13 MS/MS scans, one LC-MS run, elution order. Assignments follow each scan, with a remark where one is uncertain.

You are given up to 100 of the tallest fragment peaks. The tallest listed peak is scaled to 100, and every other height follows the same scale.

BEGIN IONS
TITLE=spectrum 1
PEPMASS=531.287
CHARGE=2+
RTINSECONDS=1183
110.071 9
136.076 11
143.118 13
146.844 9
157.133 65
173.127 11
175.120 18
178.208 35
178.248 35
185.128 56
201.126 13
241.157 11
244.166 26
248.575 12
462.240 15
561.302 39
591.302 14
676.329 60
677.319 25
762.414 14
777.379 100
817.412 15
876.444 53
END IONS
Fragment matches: 777.379 (y7); 157.133 (a2); 676.329 (y6); 185.128 (b2); 876.444 (y8); 561.302 (y5); 175.120 (y1); 201.126 (int. VT)
Shortlist:
* ALVTDVASER isolated at M+1 | 0.99

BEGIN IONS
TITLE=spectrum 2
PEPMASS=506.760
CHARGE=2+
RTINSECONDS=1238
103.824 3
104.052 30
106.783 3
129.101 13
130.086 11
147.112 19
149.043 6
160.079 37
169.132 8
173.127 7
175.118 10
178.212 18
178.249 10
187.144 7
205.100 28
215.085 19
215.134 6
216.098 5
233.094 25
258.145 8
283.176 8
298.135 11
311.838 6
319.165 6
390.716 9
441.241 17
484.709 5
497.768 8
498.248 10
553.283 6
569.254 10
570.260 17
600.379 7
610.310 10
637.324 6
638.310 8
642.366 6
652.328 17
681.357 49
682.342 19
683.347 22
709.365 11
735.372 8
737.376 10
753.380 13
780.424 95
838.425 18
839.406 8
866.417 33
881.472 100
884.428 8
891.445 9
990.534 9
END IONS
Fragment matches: 881.472 (y8); 780.424 (y7); 681.357 (y6); 866.417 (b8); 104.052 (Imm-M); 205.100 (a2); 233.094 (b2); 215.085 (b2-H2O); 147.112 (y1); 441.241 (y8^2+); 129.101 (y1-H2O); 298.135 (y2); 130.086 (y1-NH3); 610.310 (y5); 498.248 (p-NH3^2+); 390.716 (y7^2+)
Shortlist:
* MTVANVVEK with a sodium ion in place of a proton (+21.982 Da) (unlocalised) | 0.90

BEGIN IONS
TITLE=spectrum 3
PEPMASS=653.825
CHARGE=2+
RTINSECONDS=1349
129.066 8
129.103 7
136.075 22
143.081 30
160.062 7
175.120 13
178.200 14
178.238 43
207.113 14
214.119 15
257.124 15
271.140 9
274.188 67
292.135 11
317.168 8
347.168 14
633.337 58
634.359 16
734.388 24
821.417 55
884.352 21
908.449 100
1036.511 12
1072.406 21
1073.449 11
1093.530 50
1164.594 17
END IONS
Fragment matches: no ion series assigned
Shortlist: none found

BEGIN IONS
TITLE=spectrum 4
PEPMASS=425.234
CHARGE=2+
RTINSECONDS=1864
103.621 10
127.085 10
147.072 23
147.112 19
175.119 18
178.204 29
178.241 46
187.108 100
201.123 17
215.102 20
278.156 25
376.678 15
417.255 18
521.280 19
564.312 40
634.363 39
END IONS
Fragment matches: 187.108 (a2); 634.363 (y6); 278.156 (y2); 215.102 (b2); 147.112 (y1); 521.280 (y5)
Shortlist:
* DVLGSVMK isolated at M+1 | 0.98

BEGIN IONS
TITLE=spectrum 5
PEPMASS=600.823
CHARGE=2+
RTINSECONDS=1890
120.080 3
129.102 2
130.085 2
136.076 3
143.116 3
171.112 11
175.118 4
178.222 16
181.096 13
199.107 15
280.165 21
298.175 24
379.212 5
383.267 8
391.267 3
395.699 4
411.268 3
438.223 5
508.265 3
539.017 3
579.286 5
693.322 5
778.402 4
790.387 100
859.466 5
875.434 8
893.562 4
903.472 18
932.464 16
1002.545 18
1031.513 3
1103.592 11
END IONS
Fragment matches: 790.387 (y7); 298.175 (b3); 280.165 (b3-H2O); 1002.545 (y9); 903.472 (y8); 199.107 (b2); 181.096 (b2-H2O); 171.112 (a2); 1103.592 (y10); 383.267 (a4); 579.286 (y5); 693.322 (y6); 379.212 (y3); 175.118 (y1); 395.699 (y7^2+); 411.268 (b4); 120.080 (Imm-F)
Shortlist:
* PTVIPNAEGFR | 0.99

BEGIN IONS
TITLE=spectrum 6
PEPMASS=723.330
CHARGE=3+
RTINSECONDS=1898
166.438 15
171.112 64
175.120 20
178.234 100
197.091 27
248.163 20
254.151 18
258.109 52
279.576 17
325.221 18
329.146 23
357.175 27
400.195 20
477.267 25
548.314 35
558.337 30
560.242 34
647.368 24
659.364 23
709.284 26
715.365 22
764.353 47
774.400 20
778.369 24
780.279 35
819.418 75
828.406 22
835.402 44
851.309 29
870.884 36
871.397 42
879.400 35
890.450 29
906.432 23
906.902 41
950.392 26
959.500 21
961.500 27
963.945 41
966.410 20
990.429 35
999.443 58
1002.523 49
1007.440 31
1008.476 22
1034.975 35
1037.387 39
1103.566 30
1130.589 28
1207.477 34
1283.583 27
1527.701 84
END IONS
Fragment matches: 171.112 (b2); 999.443 (y22^2+); 870.884 (y19^2+); 990.429 (b11-NH3); 1034.975 (y23^2+); 1007.440 (b11); 357.175 (b4); 248.163 (y2)
Shortlist:
* VAADAANVASDAADAAGDAAAETK plus a sodium ion in place of a proton (+21.982 Da), site not determined | 0.40
* anything else | 0.60

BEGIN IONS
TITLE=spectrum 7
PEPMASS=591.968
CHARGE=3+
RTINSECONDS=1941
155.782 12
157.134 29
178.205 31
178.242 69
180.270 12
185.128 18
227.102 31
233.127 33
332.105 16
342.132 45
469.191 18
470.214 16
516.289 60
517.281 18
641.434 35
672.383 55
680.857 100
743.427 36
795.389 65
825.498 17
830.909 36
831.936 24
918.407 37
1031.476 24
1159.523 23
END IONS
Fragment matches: 680.857 (y14^2+); 795.389 (y16^2+); 516.289 (y5); 672.383 (y7); 918.407 (b9); 830.909 (y17^2+); 743.427 (y8); 157.134 (a2); 1031.476 (b10); 1159.523 (b12); 185.128 (b2)
Shortlist:
* LANDPQAGELAGVGLNGR plus a sodium ion in place of a proton (+21.982 Da), site not determined | 0.40
* anything else | 0.60

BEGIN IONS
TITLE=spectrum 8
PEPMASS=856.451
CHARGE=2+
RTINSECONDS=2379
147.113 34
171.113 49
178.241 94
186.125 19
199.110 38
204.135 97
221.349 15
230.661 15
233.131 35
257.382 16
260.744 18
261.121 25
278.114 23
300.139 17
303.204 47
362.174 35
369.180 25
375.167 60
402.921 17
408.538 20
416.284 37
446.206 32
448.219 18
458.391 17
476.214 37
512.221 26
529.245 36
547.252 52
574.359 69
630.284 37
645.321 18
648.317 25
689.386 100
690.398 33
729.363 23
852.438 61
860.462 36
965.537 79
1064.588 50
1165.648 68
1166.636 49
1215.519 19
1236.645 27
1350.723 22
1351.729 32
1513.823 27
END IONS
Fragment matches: 689.386 (y7); 204.135 (y2); 965.537 (y9); 574.359 (y6); 1165.648 (y11); 852.438 (y8); 375.167 (int. PYN); 547.252 (b5); 1064.588 (y10); 171.113 (a2); 303.204 (y3); 199.110 (b2); 416.284 (y4); 630.284 (b6-H2O); 476.214 (b4); 860.462 (b8); 529.245 (b5-H2O); 362.174 (b3); 147.113 (y1); 1351.729 (y13 13C); 446.206 (int. PYNA); 729.363 (b7-H2O); 278.114 (int. YN); 1350.723 (y13); 186.125 (y2-H2O); 448.219 (a4)
Shortlist:
* TPYNATVLYN(deam)GTLVGK | 0.99

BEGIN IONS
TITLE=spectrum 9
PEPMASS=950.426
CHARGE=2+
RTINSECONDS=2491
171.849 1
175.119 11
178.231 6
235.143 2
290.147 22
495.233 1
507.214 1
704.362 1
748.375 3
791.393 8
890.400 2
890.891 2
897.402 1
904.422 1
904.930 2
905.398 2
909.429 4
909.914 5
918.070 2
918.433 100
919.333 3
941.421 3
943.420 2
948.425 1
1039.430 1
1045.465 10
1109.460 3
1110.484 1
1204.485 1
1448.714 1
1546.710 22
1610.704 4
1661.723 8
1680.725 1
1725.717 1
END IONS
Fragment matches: 918.433 (p-CH4SO^2+); 290.147 (y2); 1546.710 (b15-CH4SO); 175.119 (y1); 1045.465 (b10-CH4SO); 1661.723 (b16-CH4SO); 791.393 (y7); 1610.704 (b15); 1109.460 (b10); 941.421 (p-H2O^2+); 235.143 (a2); 1725.717 (b16); 704.362 (y6); 1039.430 (y10-NH3)
Shortlist:
* YVSYAM(ox)IAGDSSVLDDR with a sodium ion in place of a proton (+21.982 Da) (unlocalised) | 0.40
* anything else | 0.60

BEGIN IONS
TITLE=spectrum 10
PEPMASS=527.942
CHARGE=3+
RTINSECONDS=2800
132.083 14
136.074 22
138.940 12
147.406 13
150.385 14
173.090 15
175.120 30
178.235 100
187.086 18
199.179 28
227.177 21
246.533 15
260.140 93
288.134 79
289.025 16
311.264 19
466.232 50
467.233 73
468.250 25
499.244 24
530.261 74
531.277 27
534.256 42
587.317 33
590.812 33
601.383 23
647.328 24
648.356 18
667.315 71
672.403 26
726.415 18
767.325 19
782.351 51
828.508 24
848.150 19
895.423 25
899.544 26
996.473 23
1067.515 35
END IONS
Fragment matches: 260.140 (a2); 288.134 (b2); 530.261 (y4); 667.315 (y5); 782.351 (y6); 534.256 (y9^2+); 1067.515 (y9); 590.812 (y10^2+); 175.120 (y1); 199.179 (int. LL-CO); 895.423 (y7); 996.473 (y8); 227.177 (int. LL)
Shortlist:
* TWLLATLDHPEER isolated at M+1 | 0.99

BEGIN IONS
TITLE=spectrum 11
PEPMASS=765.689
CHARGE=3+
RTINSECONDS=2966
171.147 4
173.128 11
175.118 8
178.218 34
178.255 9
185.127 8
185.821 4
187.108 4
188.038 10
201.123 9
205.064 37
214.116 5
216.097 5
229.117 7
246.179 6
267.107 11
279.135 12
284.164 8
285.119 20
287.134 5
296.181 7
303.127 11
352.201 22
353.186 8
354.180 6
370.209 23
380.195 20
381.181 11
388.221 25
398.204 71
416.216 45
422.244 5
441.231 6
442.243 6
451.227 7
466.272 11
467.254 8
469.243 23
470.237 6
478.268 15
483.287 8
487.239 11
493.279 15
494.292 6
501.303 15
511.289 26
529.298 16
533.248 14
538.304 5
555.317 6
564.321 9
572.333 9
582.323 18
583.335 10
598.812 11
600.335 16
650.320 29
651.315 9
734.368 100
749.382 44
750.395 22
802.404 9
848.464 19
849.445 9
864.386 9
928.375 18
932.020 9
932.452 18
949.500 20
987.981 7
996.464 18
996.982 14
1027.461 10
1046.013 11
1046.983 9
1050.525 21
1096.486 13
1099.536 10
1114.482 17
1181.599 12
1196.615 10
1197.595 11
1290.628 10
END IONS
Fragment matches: 416.216 (y8-NH3^2+); 749.382 (y7); 205.064 (b2); 650.320 (y6); 949.500 (y9); 848.464 (y8); 928.375 (b9); 996.464 (y19^2+); 1114.482 (b11); 478.268 (y4); 1181.599 (y11); 1046.013 (y20^2+); 802.404 (y15^2+); 246.179 (y2)
Shortlist:
* GM(ox)VESTAVDVSMTTVVGDTMVK plus a sodium ion in place of a proton (+21.982 Da), site not determined | 0.90

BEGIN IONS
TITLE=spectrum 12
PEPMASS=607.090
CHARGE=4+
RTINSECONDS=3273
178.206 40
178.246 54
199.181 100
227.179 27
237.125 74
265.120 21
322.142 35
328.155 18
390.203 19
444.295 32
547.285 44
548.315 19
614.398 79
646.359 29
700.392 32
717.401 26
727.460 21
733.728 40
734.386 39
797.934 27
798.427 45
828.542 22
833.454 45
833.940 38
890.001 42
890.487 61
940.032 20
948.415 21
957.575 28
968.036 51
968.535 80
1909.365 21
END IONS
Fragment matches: 199.181 (a2); 968.535 (y19^2+ 13C); 614.398 (y6); 237.125 (int. TY-CO); 968.036 (y19^2+); 833.454 (y16^2+); 890.001 (y17^2+); 733.728 (y21^3+); 322.142 (int. TYG); 444.295 (y4); 957.575 (y9); 227.179 (b2); 797.934 (y15^2+); 828.542 (y8); 265.120 (int. TY); 548.315 (b5)
Shortlist:
* LITYGVLAGDKDSIETIGIIGVR, carrying a sodium ion in place of a proton (+21.982 Da) at an undetermined site | 0.40
* anything else | 0.60

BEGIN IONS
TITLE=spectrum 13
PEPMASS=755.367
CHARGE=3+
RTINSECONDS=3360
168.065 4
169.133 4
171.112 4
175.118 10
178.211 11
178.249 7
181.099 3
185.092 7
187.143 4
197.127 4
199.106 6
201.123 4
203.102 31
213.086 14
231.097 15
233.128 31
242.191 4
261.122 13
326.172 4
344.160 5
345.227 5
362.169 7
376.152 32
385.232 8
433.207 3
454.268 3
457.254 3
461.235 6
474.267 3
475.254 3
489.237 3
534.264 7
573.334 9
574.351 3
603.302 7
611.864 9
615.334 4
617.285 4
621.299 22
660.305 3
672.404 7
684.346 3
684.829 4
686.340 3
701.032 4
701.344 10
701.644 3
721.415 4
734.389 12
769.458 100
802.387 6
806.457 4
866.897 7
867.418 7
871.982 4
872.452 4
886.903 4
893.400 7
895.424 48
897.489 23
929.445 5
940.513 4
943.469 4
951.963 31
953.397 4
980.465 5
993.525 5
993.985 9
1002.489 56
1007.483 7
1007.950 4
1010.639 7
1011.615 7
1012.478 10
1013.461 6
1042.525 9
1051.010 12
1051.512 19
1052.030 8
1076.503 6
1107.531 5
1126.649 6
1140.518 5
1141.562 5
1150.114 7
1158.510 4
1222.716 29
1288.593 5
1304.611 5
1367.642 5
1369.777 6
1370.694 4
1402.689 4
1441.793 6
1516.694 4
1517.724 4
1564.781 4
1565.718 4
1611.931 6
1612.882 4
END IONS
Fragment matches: 1002.489 (y18^2+); 895.424 (y16^2+); 951.963 (y17^2+); 233.128 (a2); 621.299 (y6); 1051.512 (y19^2+ 13C); 261.122 (b2); 1051.010 (y19^2+); 734.389 (y7); 175.118 (y1); 1012.478 (y9); 993.985 (y18-NH3^2+); 362.169 (b3); 866.897 (y15^2+); 534.264 (y5); 344.160 (b3-H2O); 1107.531 (b10-NH3); 1367.642 (b12); 1140.518 (y10); 1564.781 (y14-NH3); 886.903 (y16-NH3^2+); 475.254 (b4); 433.207 (y4)
Shortlist:
* YPTIGELQSIQDYLSTGSNR, carrying a sodium ion in place of a proton (+21.982 Da) at an undetermined site | 0.90

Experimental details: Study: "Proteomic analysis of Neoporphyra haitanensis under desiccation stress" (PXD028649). The sample is from Pyropia haitanensis. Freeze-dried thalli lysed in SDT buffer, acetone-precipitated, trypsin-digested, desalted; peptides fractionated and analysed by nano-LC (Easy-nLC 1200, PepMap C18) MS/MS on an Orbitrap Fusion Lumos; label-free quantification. Sample conditions: material: thalli; treatment: hydrated (control). Proteolysis was carried out with trypsin. MS2 spectra: HCD, acquired on Orbitrap Fusion Lumos.